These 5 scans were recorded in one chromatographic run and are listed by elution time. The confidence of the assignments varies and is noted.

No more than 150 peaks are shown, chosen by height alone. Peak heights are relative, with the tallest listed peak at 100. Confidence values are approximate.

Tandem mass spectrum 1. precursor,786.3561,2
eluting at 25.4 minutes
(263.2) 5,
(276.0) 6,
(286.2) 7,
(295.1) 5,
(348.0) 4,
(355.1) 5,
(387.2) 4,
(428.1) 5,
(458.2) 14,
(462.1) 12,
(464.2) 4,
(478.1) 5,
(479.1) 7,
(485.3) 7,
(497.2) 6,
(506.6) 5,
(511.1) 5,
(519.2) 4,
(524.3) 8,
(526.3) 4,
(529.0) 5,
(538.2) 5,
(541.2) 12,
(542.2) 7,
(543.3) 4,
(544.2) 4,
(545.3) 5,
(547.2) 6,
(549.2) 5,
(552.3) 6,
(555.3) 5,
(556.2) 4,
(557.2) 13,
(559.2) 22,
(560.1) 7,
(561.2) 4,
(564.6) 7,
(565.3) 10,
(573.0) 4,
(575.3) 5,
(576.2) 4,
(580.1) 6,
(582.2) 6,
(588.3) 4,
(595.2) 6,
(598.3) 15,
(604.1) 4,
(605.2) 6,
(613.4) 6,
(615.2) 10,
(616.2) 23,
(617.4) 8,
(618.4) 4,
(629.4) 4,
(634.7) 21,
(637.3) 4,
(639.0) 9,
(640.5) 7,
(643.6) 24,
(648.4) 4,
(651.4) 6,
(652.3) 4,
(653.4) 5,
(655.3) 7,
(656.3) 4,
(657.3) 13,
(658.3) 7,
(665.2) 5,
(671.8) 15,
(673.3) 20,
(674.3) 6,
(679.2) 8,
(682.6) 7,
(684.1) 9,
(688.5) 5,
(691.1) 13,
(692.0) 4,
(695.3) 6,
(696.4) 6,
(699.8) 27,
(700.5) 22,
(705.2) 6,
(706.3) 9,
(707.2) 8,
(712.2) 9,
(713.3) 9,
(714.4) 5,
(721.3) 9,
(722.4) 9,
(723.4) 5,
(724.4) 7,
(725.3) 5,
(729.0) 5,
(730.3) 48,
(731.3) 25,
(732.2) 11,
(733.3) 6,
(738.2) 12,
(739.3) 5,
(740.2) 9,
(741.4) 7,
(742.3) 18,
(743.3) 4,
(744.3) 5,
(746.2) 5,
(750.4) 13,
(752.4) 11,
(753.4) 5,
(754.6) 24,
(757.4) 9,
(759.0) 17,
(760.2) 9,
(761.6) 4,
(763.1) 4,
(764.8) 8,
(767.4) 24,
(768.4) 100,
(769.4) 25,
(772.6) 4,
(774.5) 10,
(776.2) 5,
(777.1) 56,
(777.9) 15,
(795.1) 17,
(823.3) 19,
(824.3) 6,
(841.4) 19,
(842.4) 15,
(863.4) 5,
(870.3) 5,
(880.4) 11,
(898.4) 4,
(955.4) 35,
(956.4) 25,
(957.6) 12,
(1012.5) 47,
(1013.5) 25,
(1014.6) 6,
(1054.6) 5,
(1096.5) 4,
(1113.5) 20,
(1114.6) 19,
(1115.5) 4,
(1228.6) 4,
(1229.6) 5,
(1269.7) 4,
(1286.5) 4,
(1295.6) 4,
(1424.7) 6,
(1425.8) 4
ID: GDIGDTGPQGPNGEEK as its M+1 isotope (near certain)
Fragment assignments: 462.1 y4, 673.3 y6, 730.3 y7, 955.4 y9, 1012.5 y10, 1113.5 y11, 557.2 y11++, 1228.6 y12, 699.8 y14++, 757.4 y15++, 286.2 b3, 458.2 b5, 559.2 b6, 616.2 b7, 713.3 b8, 841.4 b9, 898.4 b10, 1295.6 b14, 1424.7 b15, 655.3 y6-H2O, 1096.5 y11-NH3, 541.2 b6-H2O, 598.3 b7-H2O, 695.3 b8-H2O, 823.3 b9-H2O, 880.4 b10-H2O, 588.3 a7, 777.1 precursor-H2O++, 560.1 b6 13C, 674.3 y6 13C, 714.4 b8 13C, 731.3 y7 13C, 956.4 y9 13C, 1013.5 y10 13C, 1425.8 b15 13C

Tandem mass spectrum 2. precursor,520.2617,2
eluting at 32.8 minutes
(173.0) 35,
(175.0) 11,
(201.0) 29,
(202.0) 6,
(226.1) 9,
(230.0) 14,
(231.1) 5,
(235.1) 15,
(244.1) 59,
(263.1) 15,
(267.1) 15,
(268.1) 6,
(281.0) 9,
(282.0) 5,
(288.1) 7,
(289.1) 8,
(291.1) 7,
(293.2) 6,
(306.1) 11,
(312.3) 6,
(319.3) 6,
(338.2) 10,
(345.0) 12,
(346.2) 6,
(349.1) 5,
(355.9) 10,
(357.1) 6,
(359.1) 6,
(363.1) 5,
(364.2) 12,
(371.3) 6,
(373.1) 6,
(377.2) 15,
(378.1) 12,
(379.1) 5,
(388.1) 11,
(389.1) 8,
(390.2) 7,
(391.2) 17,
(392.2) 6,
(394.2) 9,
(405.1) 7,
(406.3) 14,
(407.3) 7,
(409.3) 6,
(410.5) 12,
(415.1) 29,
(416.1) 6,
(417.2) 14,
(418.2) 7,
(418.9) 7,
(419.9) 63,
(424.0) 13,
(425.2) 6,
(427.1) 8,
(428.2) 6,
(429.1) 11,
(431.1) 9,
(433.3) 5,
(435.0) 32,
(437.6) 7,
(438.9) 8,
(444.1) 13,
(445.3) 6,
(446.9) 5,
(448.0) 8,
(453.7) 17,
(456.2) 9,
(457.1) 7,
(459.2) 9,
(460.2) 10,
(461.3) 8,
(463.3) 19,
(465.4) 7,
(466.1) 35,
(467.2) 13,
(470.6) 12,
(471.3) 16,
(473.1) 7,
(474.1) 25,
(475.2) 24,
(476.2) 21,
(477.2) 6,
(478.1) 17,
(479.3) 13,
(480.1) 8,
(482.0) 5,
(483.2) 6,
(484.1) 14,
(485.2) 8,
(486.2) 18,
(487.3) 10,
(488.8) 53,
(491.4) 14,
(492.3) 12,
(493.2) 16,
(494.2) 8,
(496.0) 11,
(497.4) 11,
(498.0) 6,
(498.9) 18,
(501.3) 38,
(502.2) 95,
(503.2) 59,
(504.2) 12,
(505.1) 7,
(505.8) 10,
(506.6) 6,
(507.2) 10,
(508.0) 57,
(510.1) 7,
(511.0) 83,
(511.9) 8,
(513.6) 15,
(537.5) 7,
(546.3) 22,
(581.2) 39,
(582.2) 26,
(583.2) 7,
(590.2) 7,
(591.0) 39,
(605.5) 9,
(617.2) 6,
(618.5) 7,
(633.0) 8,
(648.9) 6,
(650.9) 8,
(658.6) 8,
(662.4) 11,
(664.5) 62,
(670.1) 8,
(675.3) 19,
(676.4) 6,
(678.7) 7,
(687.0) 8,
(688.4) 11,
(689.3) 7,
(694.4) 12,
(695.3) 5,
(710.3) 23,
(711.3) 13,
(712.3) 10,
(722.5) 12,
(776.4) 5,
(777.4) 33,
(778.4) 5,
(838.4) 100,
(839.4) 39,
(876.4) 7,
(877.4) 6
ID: VYDGPGIYR (likely)
Fragment assignments: 175.0 y1, 338.2 y2, 508.0 y4, 662.4 y6, 777.4 y7, 263.1 b2, 435.0 b4, 235.1 a2, 511.0 precursor-H2O++, 778.4 y7 13C

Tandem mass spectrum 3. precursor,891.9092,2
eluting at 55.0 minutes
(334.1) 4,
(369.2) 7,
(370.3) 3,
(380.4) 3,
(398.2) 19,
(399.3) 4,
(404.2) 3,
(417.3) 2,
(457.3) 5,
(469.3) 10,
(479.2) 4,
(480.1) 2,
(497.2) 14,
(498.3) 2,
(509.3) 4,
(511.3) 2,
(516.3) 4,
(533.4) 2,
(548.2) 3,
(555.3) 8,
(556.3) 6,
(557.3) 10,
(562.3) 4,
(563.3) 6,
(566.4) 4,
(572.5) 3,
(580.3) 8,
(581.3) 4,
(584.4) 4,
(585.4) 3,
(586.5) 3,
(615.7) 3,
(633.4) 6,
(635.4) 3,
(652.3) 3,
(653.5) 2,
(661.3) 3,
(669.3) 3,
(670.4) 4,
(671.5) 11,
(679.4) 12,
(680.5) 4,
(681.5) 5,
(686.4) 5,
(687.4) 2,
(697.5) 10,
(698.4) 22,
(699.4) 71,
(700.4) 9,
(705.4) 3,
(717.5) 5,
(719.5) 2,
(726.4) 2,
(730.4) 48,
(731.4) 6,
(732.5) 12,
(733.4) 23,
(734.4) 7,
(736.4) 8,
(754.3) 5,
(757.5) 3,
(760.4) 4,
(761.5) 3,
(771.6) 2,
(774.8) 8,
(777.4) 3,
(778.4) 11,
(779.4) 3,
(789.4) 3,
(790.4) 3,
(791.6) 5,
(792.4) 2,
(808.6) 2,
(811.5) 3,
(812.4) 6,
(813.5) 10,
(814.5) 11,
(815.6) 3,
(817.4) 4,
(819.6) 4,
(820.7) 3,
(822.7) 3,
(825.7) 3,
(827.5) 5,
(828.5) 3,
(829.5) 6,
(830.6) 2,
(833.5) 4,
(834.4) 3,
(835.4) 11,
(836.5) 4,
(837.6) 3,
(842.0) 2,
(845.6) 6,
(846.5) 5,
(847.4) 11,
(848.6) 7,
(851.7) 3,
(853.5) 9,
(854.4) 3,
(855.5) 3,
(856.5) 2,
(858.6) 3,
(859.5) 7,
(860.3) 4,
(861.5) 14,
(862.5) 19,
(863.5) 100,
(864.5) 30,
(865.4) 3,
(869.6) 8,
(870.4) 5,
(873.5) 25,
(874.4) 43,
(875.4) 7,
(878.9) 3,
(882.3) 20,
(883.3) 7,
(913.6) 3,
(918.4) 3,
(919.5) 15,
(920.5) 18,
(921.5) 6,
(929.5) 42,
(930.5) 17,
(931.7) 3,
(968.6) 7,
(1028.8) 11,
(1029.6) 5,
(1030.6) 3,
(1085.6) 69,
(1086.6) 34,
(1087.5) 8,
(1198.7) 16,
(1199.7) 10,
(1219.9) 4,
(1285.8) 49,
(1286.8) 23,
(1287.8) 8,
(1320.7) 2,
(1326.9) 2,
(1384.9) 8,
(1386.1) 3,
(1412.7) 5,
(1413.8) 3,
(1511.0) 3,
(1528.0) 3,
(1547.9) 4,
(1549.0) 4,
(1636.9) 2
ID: SM[Oxidation]YVSLGVDQNDYFK as its M+1 isotope (near certain)
Fragment assignments: 457.3 y3, 686.4 y5, 814.5 y6, 929.5 y7, 1085.6 y9, 1198.7 y10, 1285.8 y11, 1384.9 y12, 1547.9 y13, 398.2 b3, 497.2 b4, 584.4 b5, 697.5 b6, 754.3 b7, 853.5 b8, 968.6 b9, 555.3 y4-NH3, 479.2 b4-H2O, 679.4 b6-H2O, 736.4 b7-H2O, 835.4 b8-H2O, 469.3 a4, 882.3 precursor-H2O++, 399.3 b3 13C, 498.3 b4 13C, 680.5 b6-H2O 13C, 687.4 y5 13C, 815.6 y6 13C, 836.5 b8-H2O 13C, 854.4 b8 13C, 930.5 y7 13C, 1086.6 y9 13C, 1199.7 y10 13C, 1286.8 y11 13C, 1386.1 y12 13C, 1549.0 y13 13C

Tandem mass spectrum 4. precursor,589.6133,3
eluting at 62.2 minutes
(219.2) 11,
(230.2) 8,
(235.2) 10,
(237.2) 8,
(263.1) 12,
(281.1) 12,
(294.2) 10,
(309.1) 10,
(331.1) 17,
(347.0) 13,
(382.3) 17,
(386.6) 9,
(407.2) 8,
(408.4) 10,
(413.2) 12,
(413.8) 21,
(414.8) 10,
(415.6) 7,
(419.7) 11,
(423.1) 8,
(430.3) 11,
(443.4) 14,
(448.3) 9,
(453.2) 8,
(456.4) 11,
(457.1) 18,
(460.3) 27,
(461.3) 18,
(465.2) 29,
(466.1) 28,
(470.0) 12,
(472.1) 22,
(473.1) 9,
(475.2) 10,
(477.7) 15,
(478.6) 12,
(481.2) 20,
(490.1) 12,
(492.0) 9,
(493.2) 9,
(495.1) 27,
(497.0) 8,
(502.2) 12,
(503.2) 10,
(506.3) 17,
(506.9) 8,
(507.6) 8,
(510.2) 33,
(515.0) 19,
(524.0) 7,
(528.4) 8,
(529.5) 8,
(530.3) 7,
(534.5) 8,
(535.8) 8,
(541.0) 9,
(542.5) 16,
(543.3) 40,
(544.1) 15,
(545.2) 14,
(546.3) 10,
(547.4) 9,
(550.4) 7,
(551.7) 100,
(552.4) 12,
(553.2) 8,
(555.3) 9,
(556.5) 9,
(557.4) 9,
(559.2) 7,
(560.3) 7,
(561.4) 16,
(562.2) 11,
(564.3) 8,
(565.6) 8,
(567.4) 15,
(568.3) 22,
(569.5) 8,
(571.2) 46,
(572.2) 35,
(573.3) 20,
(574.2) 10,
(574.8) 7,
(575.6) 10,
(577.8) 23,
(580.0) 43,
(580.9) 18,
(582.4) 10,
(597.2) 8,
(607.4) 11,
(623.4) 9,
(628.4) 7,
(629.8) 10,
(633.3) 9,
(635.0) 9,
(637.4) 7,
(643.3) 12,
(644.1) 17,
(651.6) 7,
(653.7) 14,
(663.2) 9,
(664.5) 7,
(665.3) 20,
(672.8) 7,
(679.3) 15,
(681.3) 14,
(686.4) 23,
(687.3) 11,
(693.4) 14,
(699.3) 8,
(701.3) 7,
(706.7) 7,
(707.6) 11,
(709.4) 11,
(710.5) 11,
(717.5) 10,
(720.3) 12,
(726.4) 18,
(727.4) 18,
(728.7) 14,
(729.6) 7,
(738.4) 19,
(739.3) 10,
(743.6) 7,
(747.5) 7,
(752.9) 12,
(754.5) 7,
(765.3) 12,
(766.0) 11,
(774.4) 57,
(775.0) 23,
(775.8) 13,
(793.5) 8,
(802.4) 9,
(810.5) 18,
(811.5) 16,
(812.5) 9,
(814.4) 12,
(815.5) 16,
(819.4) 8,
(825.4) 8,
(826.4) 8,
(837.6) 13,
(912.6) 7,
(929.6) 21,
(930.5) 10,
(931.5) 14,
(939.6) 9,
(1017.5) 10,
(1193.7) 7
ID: SMYVSLGVDQNDYFK as its M+1 isotope (near certain)
Fragment assignments: 294.2 y2, 686.4 y5, 814.4 y6, 515.0 y8++, 543.3 y9++, 643.3 y11++, 774.4 y13++, 219.2 b2, 481.2 b4, 568.3 b5, 681.3 b6, 738.4 b7, 810.5 b14++, 687.3 y5 13C, 739.3 b7 13C

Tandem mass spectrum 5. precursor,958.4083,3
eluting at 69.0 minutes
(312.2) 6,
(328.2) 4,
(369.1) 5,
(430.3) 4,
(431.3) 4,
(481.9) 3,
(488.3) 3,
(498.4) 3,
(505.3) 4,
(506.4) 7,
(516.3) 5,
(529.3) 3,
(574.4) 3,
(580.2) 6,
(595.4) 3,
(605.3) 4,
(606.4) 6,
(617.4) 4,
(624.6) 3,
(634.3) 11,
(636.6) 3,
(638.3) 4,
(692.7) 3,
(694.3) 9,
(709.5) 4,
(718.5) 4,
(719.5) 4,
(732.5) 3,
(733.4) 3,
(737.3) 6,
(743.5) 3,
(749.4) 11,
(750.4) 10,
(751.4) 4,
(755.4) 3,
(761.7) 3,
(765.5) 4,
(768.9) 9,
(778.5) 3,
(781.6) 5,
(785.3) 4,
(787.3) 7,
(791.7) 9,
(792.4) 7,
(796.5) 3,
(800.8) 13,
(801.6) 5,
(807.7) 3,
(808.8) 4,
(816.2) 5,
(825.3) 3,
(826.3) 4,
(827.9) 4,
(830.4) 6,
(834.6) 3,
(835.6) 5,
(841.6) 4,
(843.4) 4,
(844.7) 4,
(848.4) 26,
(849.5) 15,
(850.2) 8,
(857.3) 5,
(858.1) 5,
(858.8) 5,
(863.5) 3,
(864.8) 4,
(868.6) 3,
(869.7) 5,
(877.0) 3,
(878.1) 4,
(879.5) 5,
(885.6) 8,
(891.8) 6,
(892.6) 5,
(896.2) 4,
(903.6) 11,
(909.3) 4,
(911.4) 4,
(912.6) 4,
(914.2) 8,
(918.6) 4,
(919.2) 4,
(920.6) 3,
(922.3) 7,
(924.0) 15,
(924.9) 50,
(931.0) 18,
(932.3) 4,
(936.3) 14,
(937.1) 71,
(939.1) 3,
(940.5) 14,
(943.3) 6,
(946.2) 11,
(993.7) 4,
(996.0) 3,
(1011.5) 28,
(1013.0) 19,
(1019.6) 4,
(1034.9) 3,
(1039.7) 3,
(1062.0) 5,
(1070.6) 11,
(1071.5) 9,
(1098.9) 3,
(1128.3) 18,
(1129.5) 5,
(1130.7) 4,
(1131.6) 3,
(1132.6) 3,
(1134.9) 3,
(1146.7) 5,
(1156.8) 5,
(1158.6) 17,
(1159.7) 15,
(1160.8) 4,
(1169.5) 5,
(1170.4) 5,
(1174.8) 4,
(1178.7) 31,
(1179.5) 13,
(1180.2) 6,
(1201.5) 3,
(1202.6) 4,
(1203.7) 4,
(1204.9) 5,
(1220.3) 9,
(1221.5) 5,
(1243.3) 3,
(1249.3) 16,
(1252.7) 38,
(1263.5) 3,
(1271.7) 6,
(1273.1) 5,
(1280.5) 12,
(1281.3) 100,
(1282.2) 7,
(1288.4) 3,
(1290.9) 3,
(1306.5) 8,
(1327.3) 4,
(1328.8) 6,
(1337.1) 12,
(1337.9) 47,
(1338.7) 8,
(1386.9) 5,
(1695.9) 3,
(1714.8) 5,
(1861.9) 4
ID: TPLGFTDCESDAM[Oxidation]DCLFYVDETEKK (near certain)
Fragment assignments: 505.3 y4, 634.3 y5, 749.4 y6, 848.4 y7, 1011.5 y8, 1158.6 y9, 1271.7 y10, 1252.7 y21++, 1281.3 y22++, 1337.9 y23++, 924.9 y24+++, 312.2 b3, 369.1 b4, 516.3 b5, 849.5 y7 13C, 1159.7 y9 13C

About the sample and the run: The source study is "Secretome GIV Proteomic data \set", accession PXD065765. The sample was prepared from Grouper iridovirus. Sample conditions: strain: grouper kidney (GK) cell line; material: culture supernatant (secretome); treatment: Grouper iridovirus infection; dose: MOI 0.1; time: 24 hours post infection; extract: 0.1 µm filtered, 3 kDa concentrated supernatant proteins. Proteins were subjected to digestion with trypsin. Mass spectrometer LTQ Orbitrap Velos, fragmentation CID. MS2 resolution: low (0.5 m/z tolerance).